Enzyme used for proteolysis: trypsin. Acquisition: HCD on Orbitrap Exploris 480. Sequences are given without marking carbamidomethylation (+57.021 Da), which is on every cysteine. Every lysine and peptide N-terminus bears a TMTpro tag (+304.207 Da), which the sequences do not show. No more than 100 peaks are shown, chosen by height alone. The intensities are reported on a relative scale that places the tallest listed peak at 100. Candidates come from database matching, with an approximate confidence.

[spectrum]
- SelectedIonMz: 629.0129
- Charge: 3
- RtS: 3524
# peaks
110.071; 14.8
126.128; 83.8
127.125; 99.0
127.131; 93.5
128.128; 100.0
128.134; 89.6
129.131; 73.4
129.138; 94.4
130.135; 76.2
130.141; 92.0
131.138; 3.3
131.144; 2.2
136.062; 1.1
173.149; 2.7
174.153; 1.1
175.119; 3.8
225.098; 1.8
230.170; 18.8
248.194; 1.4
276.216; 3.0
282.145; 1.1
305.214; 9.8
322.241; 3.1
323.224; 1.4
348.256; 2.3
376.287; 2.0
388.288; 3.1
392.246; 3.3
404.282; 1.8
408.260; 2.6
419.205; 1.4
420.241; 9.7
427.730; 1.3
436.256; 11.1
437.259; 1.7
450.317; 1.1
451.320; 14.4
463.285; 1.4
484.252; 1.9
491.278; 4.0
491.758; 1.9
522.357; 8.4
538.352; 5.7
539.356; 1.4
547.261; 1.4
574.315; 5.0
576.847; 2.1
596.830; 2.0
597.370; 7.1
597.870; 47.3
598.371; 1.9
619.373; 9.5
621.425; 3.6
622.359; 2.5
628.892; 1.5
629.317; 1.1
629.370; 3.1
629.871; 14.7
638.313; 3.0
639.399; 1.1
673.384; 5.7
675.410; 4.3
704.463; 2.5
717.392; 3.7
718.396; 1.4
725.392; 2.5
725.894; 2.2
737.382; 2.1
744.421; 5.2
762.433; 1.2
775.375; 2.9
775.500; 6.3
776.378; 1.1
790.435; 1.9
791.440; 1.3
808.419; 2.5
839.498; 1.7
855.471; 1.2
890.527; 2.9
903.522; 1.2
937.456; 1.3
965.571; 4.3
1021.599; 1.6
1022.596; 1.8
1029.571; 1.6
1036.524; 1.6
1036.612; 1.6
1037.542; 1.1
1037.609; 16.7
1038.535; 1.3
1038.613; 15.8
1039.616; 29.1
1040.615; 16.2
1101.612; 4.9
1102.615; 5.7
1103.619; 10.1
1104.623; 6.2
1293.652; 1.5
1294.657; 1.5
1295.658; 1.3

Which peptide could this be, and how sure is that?
MPPSHQLDHSK
Match confidence: near certain

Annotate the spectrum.
110.071 → immonium H
126.128 → tag reporter
127.125 → tag reporter
127.131 → tag reporter
128.128 → tag reporter
128.134 → tag reporter
129.131 → tag reporter
129.138 → tag reporter
130.135 → tag reporter
130.141 → tag reporter
131.138 → tag reporter
131.144 → tag reporter
305.214 → tag ion
408.260 → a1
427.730 → b5++
436.256 → b1
437.259 → b1 M+1
451.320 → y1
491.758 → b6++
538.352 → y2
539.356 → y2 M+1
675.410 → y3
717.392 → b4
718.396 → b4 M+1
725.392 → y10++
725.894 → y10++ M+1
790.435 → y4
791.440 → y4 M+1
903.522 → y5

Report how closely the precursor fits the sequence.
Using the theoretical m/z of 629.0130, one obtains an error of -0.2 ppm.

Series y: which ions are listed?
y1, y2, y3, y4, y5 and y10.